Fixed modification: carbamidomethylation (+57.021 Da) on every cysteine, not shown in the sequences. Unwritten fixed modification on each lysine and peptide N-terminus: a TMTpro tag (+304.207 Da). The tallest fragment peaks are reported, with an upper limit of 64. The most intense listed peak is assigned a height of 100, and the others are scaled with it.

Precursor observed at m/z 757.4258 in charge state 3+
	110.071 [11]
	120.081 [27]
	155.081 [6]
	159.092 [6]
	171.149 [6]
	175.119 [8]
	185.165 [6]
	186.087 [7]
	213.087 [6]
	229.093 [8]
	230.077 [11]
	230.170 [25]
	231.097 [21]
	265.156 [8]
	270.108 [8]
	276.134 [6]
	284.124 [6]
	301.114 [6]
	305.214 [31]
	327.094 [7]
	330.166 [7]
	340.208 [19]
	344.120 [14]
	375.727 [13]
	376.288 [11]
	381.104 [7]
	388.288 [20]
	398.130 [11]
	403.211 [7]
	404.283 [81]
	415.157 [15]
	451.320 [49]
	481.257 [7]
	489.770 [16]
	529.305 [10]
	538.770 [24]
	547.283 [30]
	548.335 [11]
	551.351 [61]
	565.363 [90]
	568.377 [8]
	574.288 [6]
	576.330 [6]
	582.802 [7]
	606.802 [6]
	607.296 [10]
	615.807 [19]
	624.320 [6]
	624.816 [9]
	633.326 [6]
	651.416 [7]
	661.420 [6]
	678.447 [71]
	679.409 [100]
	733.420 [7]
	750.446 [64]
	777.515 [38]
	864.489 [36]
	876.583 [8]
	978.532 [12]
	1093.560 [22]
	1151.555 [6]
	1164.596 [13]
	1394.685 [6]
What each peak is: [(451.320, "y1"), (565.363, "y2"), (678.447, "y3"), (777.515, "y4"), (876.583, "y5"), (404.283, "b1"), (551.351, "b2"), (679.409, "b3"), (750.446, "b4"), (864.489, "b5"), (978.532, "b6"), (1093.560, "b7"), (1164.596, "b8"), (1394.685, "b10"), (548.335, "y2-NH3"), (661.420, "y3-NH3"), (733.420, "b4-NH3"), (376.288, "a1"), (651.416, "a3"), (186.087, "internal-AN"), (213.087, "internal-TE-H2O"), (229.093, "internal-NN"), (230.077, "internal-ND"), (231.097, "internal-TE"), (276.134, "internal-FQ"), (301.114, "internal-NDA"), (330.166, "internal-TEV"), (344.120, "internal-NND"), (415.157, "internal-ANND"), (120.081, "imm. F"), (305.214, "tag ion")]
Candidate: VFQANNDATEVVLNK
Estimated confidence: 0.99
Also possible: none in contention
Molecular formula: C88[13C]14H166N22[15N]4O31; Precursor mass error: -0.3 ppm; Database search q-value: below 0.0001; Protein: Neuropilin-2 (NRP2, O60462); Protein's organism: Homo sapiens; Order not shown by the fragments: T9-E10

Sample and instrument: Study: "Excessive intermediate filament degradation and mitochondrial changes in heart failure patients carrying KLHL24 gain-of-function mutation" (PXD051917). Taxon: Homo sapiens. Proteolysis: trypsin. Data were collected with HCD fragmentation on Orbitrap Exploris 480.